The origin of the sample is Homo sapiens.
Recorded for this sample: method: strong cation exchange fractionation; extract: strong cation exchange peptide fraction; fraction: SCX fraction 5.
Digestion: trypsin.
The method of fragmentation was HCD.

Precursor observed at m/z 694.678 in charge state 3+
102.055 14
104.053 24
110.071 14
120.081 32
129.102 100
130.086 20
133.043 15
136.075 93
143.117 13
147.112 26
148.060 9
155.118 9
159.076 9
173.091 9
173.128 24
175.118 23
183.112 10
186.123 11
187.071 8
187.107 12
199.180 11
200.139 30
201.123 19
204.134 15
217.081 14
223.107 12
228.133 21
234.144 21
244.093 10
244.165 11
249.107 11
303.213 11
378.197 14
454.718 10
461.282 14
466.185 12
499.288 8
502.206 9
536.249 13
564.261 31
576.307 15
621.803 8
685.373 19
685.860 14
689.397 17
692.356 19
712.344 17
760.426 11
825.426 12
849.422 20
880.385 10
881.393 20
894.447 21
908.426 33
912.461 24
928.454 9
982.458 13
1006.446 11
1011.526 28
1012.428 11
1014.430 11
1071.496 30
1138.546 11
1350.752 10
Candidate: [+43.0058]-AC[+57.0215]ARPLISVYSEKGESSGK (0.99)
Mods: carbamylation on the N-terminus and carbamidomethylation on C2
Calculated mass: 2081.0212 Da
Explained intensity: 48%
Bonds covered: 10 of 18
Organism: Homo sapiens
Measured neutral mass: 2081.012 Da
Order not shown by the fragments: A1-L6, S11-E12, G14-E15
Peak annotations:
102.055 14 imm E
104.053 24 n/a
110.071 14 n/a
120.081 32 n/a
129.102 100 y1-H2O
130.086 20 y1-NH3
133.043 15 imm C(cam)
136.075 93 imm Y
143.117 13 n/a
147.112 26 y1
148.060 9 n/a
155.118 9 n/a
159.076 9 n/a
173.091 9 n/a
173.128 24 n/a
175.118 23 n/a
183.112 10 n/a
186.123 11 y2-H2O
187.071 8 n/a
187.107 12 y2-NH3
199.180 11 n/a
200.139 30 n/a
201.123 19 n/a
204.134 15 y2
217.081 14 n/a
223.107 12 n/a
228.133 21 n/a
234.144 21 n/a
244.093 10 n/a
244.165 11 n/a
249.107 11 n/a
303.213 11 n/a
378.197 14 y4
454.718 10 y9²⁺
461.282 14 n/a
466.185 12 n/a
499.288 8 n/a
502.206 9 n/a
536.249 13 y10²⁺
564.261 31 y6
576.307 15 n/a
621.803 8 n/a
685.373 19 n/a
685.860 14 n/a
689.397 17 n/a
692.356 19 y7
712.344 17 b6
760.426 11 n/a
825.426 12 b7
849.422 20 n/a
880.385 10 n/a
881.393 20 n/a
894.447 21 b8-H2O
908.426 33 y9
912.461 24 b8
928.454 9 n/a
982.458 13 n/a
1006.446 11 n/a
1011.526 28 b9
1012.428 11 n/a
1014.430 11 n/a
1071.496 30 y10
1138.546 11 n/a
1350.752 10 n/a